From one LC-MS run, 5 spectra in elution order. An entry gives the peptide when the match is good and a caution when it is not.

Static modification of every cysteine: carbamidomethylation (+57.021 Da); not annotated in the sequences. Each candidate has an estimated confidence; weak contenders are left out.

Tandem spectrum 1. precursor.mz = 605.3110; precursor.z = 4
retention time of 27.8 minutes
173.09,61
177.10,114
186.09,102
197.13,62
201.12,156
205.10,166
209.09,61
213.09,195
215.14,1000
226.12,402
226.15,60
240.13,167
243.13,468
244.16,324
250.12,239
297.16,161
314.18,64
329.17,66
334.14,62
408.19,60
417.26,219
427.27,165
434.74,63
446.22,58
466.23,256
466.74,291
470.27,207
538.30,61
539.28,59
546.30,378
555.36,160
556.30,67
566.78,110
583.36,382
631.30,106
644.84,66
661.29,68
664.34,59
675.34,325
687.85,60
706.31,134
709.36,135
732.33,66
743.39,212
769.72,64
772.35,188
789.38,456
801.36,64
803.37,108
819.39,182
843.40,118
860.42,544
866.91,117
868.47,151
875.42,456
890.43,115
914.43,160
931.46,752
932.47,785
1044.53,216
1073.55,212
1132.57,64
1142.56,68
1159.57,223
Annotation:
215.14,a2
932.47,y8 iso1
931.46,y8
860.42,y7
243.13,b2
789.38,y6
875.42,y15^2
546.30,y4
675.34,y5
466.74,y8^2 iso1
466.23,y8^2
1159.57,y10
417.26,y3
1044.53,y9
772.35,y6-NH3
205.10,GF internal
427.27,ANKI internal
914.43,y8-NH3
843.40,y7-NH3
866.91,y15-NH3^2
177.10,GF-CO internal
186.09,AN internal
556.30,b5
329.17,y5-H2O^2
314.18,ANK internal
334.14,GFE internal
538.30,b5-H2O
687.85,b12^2
539.28,b5-NH3
664.34,y17^3
First choice: LEANKIGFEEKDIAANEENRK (prob. 0.99)
Modifications: none; Share of listed intensity explained: 63%; Taxon: Homo sapiens; Order taken from the database: L1-E2, A3-N4, G7-K11, N19-K21

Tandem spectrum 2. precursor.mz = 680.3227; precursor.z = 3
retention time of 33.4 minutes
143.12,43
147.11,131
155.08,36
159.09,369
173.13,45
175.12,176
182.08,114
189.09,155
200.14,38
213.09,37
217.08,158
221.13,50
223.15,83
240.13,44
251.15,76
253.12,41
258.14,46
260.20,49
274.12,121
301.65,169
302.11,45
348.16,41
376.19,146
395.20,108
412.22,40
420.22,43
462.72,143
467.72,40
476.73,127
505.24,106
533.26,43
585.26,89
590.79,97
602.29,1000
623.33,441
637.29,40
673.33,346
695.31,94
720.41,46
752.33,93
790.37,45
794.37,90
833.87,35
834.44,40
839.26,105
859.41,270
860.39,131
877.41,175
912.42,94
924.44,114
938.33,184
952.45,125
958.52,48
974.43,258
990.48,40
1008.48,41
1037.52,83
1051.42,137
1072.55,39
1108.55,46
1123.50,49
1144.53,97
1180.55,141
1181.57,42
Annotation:
602.29,y5
159.09,imm W
673.33,y6
859.41,y7
974.43,y8
175.12,y1
877.41,b8-H2O
301.65,y5^2
217.08,ES internal
189.09,ES-CO internal
376.19,y3
1180.55,b11
476.73,b9^2
952.45,b9
274.12,DW-CO internal
395.20,b3
505.24,y4
1144.53,y10
590.79,b11^2
695.31,b6
794.37,b7
585.26,y5-NH3
258.14,b2
302.11,DW internal
240.13,b2-H2O
533.26,b10^2
348.16,b6^2
253.12,y4^2
467.72,b9-H2O^2
First choice: KEHN(deam)GQVTGIDWAPESNR (prob. 0.90) / KEHNGQ(deam)VTGIDWAPESNR (prob. 0.10)
Modifications: deamidation on N4; Share of listed intensity explained: 63%; Taxon: Homo sapiens; Order taken from the database: K1-E2, N4-Q6, S16-N17

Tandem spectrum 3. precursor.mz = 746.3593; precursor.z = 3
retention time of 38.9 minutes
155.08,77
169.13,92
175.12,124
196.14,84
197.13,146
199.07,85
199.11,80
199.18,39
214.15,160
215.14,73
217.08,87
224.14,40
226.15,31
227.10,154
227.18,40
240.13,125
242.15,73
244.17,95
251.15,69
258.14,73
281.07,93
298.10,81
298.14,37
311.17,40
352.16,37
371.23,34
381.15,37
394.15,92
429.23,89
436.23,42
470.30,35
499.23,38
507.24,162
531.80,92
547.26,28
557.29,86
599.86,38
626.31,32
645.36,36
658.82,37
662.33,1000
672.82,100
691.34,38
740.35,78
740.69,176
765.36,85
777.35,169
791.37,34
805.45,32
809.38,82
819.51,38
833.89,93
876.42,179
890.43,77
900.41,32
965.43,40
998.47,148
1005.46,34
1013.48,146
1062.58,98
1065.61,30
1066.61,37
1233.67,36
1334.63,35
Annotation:
662.33,y5
876.42,y7
740.69,prec-NH3^3
777.35,y6
507.24,y8^2
214.15,a2
227.10,PE internal
998.47,y16^2
1013.48,y8
175.12,y1
672.82,b11-NH3^2
833.89,y13^2
217.08,SE internal
199.07,SE-H2O internal
765.36,y12^2
298.10,HC internal
199.11,PE-CO internal
740.35,prec-H2O^3
890.43,y14^2
242.15,b2
251.15,LH internal
436.23,y3
224.14,b2-H2O
311.17,b3-H2O
691.34,b6-NH3
352.16,HVD internal
547.26,y4-H2O
First choice: QLSELHCDKLHVDPENFR (prob. 0.99)
Modifications: only the fixed ones; Share of listed intensity explained: 62%; Taxon: Homo sapiens; Order taken from the database: Q1-L2, S3-E4, C7-L10, P14-E15, N16-F17

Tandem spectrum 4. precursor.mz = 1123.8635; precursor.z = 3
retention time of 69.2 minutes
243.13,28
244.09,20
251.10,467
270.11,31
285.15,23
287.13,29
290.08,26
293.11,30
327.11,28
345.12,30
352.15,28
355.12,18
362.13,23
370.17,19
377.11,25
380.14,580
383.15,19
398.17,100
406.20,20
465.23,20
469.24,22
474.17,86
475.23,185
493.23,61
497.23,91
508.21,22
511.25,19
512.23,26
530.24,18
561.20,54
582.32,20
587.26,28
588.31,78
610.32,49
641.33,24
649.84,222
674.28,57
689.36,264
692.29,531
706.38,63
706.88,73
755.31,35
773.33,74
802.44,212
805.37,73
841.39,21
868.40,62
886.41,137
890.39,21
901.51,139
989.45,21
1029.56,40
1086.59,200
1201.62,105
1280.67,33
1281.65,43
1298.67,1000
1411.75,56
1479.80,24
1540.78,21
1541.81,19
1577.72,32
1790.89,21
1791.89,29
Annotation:
1298.67,y12
380.14,SYE internal
251.10,SY internal
689.36,y6
649.84,y12^2
802.44,y7
1086.59,y10
475.23,y4
901.51,y8
1201.62,y11
398.17,PDGQ internal
497.23,PDGQV internal
588.31,y5
706.88,y13^2 iso1
706.38,y13^2
493.23,SYEL internal
1411.75,y13
610.32,PDGQVI internal
1281.65,y12-NH3
1029.56,y9
1280.67,y12-H2O
270.11,PDG internal
293.11,YE internal
1791.89,y16 iso1
287.13,y2-NH3
243.13,LE internal
641.33,y12-NH3^2
362.13,SYE-H2O internal
285.15,GQV internal
1790.89,y16
406.20,YEL internal
244.09,NE internal
First choice: (carb)-ENEMATAASSSSLEKSYELPDGQVITIGNER (prob. 0.75) / ENEMATAASSSSLEK(carb)SYELPDGQVITIGNER (prob. 0.15)

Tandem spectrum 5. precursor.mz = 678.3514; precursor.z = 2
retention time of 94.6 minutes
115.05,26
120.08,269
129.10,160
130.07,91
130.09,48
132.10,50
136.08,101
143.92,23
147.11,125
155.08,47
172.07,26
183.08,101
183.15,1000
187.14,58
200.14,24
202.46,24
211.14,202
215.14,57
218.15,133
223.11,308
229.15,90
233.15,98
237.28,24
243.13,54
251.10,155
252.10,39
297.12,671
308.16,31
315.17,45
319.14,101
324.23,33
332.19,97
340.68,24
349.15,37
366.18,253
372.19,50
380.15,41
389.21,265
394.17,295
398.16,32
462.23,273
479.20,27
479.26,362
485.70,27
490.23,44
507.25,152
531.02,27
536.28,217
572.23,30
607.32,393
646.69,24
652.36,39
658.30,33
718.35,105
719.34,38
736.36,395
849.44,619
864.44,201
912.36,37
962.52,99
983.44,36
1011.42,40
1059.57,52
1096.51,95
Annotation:
183.15,PI-CO internal
297.12,b3
849.44,y8
736.36,y7
607.32,y6
479.26,a5
394.17,b4
120.08,imm F
389.21,y4
366.18,a4
536.28,y5
211.14,PI internal
129.10,y1-H2O
507.25,b5
218.15,y2
147.11,y1
718.35,y7-H2O
183.08,b2
319.14,FGN internal
962.52,y9
332.19,y3
215.14,LE-CO internal
243.13,LE internal
1059.57,y10
372.19,y4-NH3
130.09,y1-NH3
155.08,a2
315.17,y3-NH3
490.23,b5-NH3
719.34,y7-NH3
324.23,PIL internal
172.07,GN internal
200.14,y2-H2O
First choice: (pyro)-QANPILEAFGNAK (prob. 0.65) / (pyro)-QANPLLEAFGNAK (prob. 0.35)

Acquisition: Sample origin: Homo sapiens. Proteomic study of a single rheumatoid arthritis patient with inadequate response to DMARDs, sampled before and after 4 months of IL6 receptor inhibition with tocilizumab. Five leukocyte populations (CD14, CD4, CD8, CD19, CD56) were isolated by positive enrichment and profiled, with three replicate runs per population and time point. Experimental condition: clinical group: rheumatoid arthritis; material: CD14+ monocytes; treatment: tocilizumab; time: 4 months; method: LC-MS/MS Q Exactive. Fragmentation | HCD.